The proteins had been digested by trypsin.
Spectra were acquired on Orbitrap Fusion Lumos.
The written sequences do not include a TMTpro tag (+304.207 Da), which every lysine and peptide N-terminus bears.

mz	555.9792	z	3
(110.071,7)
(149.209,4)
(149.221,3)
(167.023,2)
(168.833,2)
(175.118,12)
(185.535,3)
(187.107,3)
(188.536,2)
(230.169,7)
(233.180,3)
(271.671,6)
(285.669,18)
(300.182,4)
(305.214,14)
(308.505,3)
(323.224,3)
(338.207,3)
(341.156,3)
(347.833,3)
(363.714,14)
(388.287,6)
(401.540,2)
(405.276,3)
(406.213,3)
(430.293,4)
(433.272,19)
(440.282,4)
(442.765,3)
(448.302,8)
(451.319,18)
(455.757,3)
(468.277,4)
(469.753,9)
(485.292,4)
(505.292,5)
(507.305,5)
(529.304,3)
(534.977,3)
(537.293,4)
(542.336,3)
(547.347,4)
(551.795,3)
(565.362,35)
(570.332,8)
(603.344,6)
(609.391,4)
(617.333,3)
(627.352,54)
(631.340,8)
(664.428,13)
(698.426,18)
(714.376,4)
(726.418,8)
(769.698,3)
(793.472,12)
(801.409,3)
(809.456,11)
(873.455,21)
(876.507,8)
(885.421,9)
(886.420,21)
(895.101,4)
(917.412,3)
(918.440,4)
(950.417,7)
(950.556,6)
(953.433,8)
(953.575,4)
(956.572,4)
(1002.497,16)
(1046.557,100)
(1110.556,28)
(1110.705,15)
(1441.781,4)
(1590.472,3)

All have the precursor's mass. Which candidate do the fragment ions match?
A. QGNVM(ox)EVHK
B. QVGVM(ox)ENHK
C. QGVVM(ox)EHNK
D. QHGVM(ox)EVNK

Final answer: D, QHGVM(ox)EVNK.

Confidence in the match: secure, 99%
Assignments: Imm-H = 110.07; b(2)²⁺ = 285.67; whole tag = 305.21; b(4)²⁺ = 363.71; a(1) = 405.28; b(1) = 433.27; y(1) = 451.32; a(2) = 542.34; y(2)-H2O = 547.35; y(2) = 565.36; b(2) = 570.33; y(8)²⁺ = 617.33; b(3) = 627.35; y(3) = 664.43; a(4) = 698.43; b(4) = 726.42; y(4) = 793.47; b(5)-CH4SO = 809.46; b(5) = 873.46; y(5)-CH4SO = 876.51; b(6) = 1002.50